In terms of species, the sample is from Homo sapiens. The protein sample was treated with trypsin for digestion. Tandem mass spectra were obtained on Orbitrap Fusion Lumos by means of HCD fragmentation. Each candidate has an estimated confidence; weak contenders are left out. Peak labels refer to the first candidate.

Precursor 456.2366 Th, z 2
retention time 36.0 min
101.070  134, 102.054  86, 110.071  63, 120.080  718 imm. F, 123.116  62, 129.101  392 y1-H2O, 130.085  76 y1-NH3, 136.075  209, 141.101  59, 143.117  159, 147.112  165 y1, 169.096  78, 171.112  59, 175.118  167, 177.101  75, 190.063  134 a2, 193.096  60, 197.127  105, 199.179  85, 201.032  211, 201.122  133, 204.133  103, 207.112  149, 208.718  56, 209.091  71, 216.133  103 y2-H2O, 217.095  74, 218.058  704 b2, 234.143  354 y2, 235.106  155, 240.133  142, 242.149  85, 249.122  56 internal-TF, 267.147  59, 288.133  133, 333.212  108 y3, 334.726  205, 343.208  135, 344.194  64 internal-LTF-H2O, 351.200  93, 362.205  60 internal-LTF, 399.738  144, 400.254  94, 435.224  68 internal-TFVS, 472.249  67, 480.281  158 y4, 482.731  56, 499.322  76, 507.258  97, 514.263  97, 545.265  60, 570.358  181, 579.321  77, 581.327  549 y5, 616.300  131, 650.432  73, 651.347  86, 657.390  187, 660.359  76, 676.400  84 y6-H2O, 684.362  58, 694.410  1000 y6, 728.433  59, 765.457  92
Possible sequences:
#1 GC(+57.02)LTFVSK: secure, 99%
Chemical formula: C40H66N10O12S | Precursor mass error: +0.4 ppm | Share of listed intensity explained: 49% | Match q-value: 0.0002 | Protein match: Actin-related protein 2/3 complex subunit 1A (ARPC1A, Q92747) | Order not fixed by the main ion series: G1-C2